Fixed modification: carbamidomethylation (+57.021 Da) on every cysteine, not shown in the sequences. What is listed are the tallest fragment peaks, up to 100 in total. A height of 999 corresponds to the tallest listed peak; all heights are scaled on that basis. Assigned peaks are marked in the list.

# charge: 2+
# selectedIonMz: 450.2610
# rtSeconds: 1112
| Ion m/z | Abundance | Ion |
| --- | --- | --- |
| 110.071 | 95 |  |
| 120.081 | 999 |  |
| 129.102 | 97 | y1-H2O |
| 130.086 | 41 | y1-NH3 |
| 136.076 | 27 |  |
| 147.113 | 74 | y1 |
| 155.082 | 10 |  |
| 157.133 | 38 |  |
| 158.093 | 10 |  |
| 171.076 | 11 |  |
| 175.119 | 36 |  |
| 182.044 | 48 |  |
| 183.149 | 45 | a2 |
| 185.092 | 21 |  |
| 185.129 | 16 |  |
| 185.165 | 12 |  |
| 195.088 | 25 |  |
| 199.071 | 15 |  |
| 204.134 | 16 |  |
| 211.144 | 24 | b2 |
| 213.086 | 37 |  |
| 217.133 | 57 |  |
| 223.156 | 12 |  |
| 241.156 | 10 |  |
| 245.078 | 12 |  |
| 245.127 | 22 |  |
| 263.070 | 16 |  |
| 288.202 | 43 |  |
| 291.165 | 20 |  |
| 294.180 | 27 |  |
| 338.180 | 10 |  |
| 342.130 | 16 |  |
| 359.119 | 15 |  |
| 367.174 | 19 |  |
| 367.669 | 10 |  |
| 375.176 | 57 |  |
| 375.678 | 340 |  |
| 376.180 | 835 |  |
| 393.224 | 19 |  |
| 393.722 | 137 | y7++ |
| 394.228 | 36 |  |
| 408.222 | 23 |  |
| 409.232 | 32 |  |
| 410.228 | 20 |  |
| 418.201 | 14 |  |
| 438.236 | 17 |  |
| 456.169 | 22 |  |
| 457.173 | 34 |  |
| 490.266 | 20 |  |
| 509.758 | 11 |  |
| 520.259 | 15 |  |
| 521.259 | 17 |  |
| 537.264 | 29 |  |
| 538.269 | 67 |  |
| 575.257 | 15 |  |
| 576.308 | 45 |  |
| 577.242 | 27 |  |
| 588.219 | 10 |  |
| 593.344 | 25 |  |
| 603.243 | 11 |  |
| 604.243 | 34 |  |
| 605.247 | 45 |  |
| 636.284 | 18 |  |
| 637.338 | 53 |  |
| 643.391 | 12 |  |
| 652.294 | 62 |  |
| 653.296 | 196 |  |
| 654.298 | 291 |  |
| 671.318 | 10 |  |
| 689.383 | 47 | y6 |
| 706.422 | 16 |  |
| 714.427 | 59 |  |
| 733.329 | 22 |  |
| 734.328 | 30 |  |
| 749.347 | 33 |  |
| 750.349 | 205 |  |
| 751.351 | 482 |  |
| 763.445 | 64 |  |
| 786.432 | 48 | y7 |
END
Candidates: {"IPIDVNTK": "80%"}
Neutral mass: 898.507 Da

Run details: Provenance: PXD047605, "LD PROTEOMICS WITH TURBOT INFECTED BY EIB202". The sample comes from Scophthalmus maximus. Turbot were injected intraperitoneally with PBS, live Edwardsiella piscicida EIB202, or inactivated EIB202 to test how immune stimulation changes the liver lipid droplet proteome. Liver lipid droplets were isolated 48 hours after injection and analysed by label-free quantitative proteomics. Conditions of this sample: material: liver lipid droplets; time: 48 hours post-injection; treatment: PBS injection (control). Protease used: trypsin. Spectra were acquired by HCD fragmentation; the instrument was Q Exactive HF.